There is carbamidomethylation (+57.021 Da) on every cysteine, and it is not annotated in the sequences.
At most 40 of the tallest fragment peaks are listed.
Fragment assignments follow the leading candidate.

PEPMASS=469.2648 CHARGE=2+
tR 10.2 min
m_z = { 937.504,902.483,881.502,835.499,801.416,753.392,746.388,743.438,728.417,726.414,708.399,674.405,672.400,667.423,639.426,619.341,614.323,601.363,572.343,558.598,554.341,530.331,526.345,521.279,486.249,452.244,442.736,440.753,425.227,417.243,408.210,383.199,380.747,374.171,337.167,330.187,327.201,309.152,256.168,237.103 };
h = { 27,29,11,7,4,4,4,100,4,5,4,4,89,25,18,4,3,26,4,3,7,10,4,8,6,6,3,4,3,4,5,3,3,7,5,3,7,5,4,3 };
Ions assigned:
417.24  y3
530.33  y4
601.36  y5
672.40  y6
743.44  y7
440.75  y8^2
521.28  b6
726.41  y7-17
327.20  int. AAAL
Best candidate: GHAAALIER - 99%
PTMs: none
Mass error: +1.0 ppm
Observed mass: 936.515 Da
Order taken from the database: I7-R9

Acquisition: Protein digestion was performed with trypsin. MS instrument: timsTOF Pro.